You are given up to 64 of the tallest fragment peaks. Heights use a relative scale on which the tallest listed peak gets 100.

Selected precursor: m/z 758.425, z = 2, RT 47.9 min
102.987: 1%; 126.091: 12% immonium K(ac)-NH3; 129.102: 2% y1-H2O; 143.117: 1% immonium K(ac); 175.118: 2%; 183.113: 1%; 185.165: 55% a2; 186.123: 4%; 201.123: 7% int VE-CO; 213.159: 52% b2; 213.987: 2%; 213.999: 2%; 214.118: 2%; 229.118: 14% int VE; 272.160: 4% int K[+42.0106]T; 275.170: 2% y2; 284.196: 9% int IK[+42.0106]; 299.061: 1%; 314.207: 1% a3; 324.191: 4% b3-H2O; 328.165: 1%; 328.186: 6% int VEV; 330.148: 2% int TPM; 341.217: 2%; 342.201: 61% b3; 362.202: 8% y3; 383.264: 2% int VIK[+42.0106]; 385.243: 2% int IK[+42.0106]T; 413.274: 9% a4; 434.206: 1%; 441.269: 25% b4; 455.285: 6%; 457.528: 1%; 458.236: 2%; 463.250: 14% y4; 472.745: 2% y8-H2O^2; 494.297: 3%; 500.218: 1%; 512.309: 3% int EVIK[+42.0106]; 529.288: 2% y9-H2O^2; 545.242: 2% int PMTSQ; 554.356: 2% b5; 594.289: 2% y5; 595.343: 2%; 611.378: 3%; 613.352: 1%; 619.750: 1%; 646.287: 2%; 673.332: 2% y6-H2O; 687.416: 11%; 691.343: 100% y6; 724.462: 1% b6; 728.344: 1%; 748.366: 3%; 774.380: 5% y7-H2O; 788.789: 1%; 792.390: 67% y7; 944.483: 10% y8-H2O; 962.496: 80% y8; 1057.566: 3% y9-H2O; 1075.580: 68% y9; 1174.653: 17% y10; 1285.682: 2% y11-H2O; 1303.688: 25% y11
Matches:
1. LVEVIK[+42.0106]TPMTSQK: almost certain
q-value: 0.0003 | Source protein: Hydroxyacyl-coenzyme A dehydrogenase, mitochondrial (Hadh, Q61425) | Position in protein: 180-192 | Residues the ladder does not order: L1-V2, Q12-K13

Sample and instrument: The analysed material came from Mus musculus. Recorded for this sample: genotype: PABPN1 knockdown (shRNA); extract: acetyl-lysine peptide enrichment. Enzyme: trypsin. Mass spectrometer: Q Exactive.